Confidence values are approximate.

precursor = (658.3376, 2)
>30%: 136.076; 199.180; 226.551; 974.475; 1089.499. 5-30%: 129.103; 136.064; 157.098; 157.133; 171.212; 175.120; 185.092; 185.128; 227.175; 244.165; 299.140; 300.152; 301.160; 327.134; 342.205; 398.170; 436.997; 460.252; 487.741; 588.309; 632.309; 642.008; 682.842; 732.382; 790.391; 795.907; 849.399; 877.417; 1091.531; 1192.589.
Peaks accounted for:
  129.103 internal GV-CO
  157.098 internal GV
  175.120 y1
  185.092 internal PS
  199.180 a2
  227.175 b2
  342.205 b3
  460.252 y4
  487.741 y9++
  588.309 y5
  790.391 y7
  877.417 y8
  974.475 y9
  1089.499 y10
Potential peptides:
1. IIDPSMAQGVER (almost certain)
PTMs: none
Intensity explained: 45%
Bond coverage: 7 of 11
Order not fixed by the main ion series: M6-A7, G9-E11
Looks chimeric with: YYAIVTATGGKSEEELSR/3 at m/z 658.67, with b2 327.134, b3 398.170, y7 849.399, y10 1091.531, y11 1192.589

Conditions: The biological material was derived from Fomitopsis pinicola. Peptides were generated by digestion with trypsin. Which instrument? Orbitrap Exploris 480.